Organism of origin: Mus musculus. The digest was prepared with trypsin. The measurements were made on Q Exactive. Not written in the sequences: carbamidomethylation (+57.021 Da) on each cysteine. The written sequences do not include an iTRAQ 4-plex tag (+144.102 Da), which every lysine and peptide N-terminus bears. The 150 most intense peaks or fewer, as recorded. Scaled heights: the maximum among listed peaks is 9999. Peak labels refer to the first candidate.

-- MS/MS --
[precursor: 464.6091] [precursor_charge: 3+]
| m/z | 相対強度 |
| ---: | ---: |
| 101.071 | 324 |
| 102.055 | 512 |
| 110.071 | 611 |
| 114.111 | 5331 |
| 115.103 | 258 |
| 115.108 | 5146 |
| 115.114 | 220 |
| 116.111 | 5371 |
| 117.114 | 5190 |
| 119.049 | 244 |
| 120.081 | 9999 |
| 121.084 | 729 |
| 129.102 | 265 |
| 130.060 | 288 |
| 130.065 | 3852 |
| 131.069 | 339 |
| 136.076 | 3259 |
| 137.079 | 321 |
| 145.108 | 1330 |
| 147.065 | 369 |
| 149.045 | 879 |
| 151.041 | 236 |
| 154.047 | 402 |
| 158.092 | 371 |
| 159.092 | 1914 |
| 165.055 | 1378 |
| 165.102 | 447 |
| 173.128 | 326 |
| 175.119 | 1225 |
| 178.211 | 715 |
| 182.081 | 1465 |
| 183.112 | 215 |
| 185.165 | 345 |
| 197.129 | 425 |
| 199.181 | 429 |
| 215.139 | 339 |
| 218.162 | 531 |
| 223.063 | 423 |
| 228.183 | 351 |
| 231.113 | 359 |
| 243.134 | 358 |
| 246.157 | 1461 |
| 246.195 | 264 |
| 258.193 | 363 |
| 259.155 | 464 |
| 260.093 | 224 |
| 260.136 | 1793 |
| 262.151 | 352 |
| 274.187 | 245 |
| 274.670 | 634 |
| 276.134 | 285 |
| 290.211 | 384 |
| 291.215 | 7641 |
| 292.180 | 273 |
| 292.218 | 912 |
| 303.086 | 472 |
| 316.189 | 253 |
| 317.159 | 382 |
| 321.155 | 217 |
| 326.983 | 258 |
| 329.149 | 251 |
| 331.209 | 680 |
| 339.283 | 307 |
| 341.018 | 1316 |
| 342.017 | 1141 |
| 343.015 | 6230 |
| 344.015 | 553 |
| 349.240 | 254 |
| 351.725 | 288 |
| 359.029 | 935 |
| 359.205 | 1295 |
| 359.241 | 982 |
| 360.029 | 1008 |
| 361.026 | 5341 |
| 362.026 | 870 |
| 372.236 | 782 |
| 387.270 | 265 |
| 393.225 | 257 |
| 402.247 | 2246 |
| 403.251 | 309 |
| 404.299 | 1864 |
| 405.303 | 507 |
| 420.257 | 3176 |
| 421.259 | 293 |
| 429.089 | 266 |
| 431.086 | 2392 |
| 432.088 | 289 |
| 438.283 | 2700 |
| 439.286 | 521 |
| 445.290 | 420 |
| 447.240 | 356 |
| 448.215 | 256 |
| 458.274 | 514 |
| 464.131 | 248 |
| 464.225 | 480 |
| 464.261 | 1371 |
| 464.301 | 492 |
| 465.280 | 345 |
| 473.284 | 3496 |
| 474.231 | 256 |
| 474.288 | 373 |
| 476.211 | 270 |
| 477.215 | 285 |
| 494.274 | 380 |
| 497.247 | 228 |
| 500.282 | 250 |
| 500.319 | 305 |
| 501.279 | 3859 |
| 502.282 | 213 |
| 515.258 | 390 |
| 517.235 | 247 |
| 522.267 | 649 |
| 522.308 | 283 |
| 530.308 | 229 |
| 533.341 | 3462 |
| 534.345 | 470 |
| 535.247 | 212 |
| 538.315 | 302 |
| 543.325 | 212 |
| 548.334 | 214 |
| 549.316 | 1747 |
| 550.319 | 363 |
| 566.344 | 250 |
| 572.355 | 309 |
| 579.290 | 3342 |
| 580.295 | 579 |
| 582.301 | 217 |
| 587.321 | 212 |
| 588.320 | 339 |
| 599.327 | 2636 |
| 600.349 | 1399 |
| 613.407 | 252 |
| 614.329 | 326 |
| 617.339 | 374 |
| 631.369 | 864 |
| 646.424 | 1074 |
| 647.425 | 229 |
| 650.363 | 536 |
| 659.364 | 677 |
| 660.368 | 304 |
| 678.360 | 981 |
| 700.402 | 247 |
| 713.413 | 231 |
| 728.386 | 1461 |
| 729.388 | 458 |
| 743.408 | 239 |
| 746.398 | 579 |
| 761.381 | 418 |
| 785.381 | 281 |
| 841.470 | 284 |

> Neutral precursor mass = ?
First m/z − 1.00728, then × 3: 1390.805 Da.

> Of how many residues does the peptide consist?
Its length is 9 residues.

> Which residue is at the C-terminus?
Lysine [K].

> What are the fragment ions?
291.215  y1+
420.257  y2+
533.341  y3+
646.424  y4+
246.157  b1+
359.241  b2+
473.284  b3+
659.364  b4+
746.398  b5+
274.187  y1-NH3+
402.247  y2-H2O+
728.386  b5-H2O+
841.470  b6-H2O+
218.162  a1+
445.290  a3+
631.369  a4+
102.055  immonium E
159.092  immonium W
145.108  whole tag
114.111  reporter ion
115.103  reporter ion
115.108  reporter ion
115.114  reporter ion
116.111  reporter ion
117.114  reporter ion
292.218  y1+ 13C
403.251  y2-H2O+ 13C
421.259  y2+ 13C
474.288  b3+ 13C
534.345  y3+ 13C
647.425  y4+ 13C
660.368  b4+ 13C
729.388  b5-H2O+ 13C

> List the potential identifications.
TINWSLLEK
Est. probability: 99%
Next best: -

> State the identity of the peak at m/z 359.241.
The peak at m/z 359.241 is b2+: the first 2 residues (TI), charge 1+.

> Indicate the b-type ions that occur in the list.
b1, b2, b3, b4 and b5.

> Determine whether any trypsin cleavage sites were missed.
None.

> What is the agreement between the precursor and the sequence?
With a calculated m/z of 464.6094, the error comes to -0.7 ppm.